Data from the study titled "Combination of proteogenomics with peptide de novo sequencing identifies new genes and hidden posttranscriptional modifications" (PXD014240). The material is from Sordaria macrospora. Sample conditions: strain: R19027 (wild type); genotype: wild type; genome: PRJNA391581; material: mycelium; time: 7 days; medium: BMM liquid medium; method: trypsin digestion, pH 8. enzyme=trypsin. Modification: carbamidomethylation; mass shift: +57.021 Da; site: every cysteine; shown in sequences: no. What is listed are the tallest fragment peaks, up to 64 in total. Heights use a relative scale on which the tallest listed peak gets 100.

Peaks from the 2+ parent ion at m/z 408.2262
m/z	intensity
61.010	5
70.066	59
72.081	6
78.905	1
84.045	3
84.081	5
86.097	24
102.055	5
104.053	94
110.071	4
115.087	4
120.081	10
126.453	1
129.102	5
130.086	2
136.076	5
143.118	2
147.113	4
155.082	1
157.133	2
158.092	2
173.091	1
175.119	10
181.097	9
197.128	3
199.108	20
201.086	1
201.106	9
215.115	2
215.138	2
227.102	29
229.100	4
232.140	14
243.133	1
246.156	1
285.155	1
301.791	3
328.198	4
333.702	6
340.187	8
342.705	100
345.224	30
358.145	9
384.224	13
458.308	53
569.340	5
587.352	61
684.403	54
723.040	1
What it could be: {"MPEILGR": "confident"}
Modified residues: none
Formula: C35H62N10O10S
Calculated mass: 814.4371 Da
Matched intensity: 87%
Bonds covered: 6 of 6
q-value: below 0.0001
Taxon: Sordaria macrospora
Peak labels: 175.12 y1, 232.14 y2, 345.22 y3, 458.31 y4, 587.35 y5, 684.40 y6, 342.71 y6^2+, 229.10 b2, 358.15 b3, 158.09 y1-NH3, 215.12 y2-NH3, 328.20 y3-NH3, 569.34 y5-H2O, 333.70 y6-H2O^2+, 201.11 a2, 199.11 internal PE-CO, 215.14 internal EI-CO, 227.10 internal PE, 243.13 internal EI, 340.19 internal PEI, 70.07 imm(P), 84.05 imm(E-H2O), 86.10 imm(L/I), 102.06 imm(E), 104.05 imm(M)